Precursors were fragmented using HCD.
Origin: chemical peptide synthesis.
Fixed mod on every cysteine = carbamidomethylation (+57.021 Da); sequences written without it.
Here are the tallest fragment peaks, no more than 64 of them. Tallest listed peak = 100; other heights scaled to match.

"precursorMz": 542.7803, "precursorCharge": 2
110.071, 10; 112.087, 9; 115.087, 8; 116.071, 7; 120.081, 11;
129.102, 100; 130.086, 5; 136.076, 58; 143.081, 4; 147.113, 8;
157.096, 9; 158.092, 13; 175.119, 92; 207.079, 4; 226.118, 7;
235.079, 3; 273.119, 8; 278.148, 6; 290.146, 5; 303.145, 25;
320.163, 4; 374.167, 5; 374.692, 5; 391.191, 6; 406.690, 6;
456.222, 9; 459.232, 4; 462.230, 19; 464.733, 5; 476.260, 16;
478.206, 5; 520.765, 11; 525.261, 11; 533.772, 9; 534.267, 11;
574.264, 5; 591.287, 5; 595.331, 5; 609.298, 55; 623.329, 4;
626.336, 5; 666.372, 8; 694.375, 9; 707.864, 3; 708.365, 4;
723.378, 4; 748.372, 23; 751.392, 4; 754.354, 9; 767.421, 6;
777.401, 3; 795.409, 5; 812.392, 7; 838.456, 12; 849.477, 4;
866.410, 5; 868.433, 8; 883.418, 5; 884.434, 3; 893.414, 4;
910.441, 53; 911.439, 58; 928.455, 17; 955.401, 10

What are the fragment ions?
175.119  y1+ +R
290.146  y2+ +D
391.191  y3+ +T
462.230  y4+ +A
609.298  y5+ +F
928.455  y7+ +YR
464.733  y7++
157.096  b2+ +GV
320.163  b3+ +Y
476.260  b4+ +R
623.329  b5+ +F
694.375  b6+ +A
795.409  b7+ +T
910.441  b8+ +D
158.092  y1-NH3+
273.119  y2-NH3+
374.167  y3-NH3+
591.287  y5-H2O+
748.372  y6-NH3+
374.692  y6-NH3++
911.439  y7-NH3+
456.222  y7-NH3++
459.232  b4-NH3+
777.401  b7-H2O+
893.414  b8-NH3+
129.102  a2+
595.331  a5+
666.372  a6+
767.421  a7+
533.772  precursor-H2O++
534.267  precursor-NH3++
112.087  R-NH3 immonium
120.081  F immonium
136.076  Y immonium

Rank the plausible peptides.
GVYRFATDR
Est. probability: 99%

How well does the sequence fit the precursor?
The theoretical m/z is 542.7803, which gives an error of -0.1 ppm.

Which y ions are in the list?
y1, y2, y3, y4, y5 and y7.

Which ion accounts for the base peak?
The peak at m/z 129.102 belongs to a2+, i.e. the first 2 residues (GV), charge 1+, minus CO.